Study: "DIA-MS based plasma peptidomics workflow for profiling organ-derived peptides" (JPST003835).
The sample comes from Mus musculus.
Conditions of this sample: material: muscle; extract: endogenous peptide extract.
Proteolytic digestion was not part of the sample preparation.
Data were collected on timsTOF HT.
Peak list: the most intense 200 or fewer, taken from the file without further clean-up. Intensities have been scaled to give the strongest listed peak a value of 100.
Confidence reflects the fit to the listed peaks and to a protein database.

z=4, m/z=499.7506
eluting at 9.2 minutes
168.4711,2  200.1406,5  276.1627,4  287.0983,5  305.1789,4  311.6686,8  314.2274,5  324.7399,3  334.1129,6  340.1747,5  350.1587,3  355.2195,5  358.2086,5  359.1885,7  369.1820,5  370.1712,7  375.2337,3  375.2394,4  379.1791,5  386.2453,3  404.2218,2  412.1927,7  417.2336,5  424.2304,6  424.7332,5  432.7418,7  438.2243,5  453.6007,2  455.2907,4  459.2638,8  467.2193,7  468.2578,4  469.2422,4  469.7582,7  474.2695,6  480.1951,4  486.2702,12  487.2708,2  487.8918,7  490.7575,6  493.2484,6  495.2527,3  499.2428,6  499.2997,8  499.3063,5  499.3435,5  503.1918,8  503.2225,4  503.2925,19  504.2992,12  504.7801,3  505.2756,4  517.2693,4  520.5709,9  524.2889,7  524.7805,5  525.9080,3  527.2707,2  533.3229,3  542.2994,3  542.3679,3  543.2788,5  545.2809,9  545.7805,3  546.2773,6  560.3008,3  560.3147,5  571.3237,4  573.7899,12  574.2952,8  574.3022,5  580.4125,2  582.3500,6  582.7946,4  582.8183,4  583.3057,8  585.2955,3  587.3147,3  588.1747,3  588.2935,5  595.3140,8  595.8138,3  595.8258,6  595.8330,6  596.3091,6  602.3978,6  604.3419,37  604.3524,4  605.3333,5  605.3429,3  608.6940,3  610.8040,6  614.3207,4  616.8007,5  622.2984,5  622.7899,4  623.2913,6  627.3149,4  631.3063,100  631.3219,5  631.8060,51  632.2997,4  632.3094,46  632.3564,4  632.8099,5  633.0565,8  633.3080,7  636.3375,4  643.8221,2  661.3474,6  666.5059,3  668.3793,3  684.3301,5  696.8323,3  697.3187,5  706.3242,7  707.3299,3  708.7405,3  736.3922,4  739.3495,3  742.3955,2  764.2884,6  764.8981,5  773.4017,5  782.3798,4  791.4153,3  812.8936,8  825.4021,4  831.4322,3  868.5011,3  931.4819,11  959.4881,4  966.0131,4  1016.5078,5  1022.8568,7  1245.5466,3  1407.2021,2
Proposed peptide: SQRRVYGQGGGDMTQTRV 90%
Chemical formula: C80H134N30O28S; Monoisotopic mass: 1994.9705 Da; Bonds covered: 8 of 17; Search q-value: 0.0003
Explained peaks:
287.0983	int. GGGD
305.1789	b5-18(2+)
358.2086	y3-17
359.1885	y6-18(2+)
375.2394	y3
424.2304	b7(2+)
424.7332	b7(2+) iso1
486.2702	y4-17
487.2708	y4-17 iso1
495.2527	parent-18(4+)
503.2925	y4
504.2992	y4 iso1
545.2809	b10(2+)
545.7805	b10(2+) iso1
573.7899	b11(2+)
574.2952	b11(2+) iso1
587.3147	y5-17
604.3419	y5
605.3429	y5 iso1
622.2984	b12-18(2+)
622.7899	b12-17(2+)
631.3063	b12(2+)
631.8060	b12(2+) iso1
632.3094	b12(2+) iso2
632.8099	b12(2+) iso3
696.8323	b13(2+)
773.4017	b6-17
812.8936	y15(2+)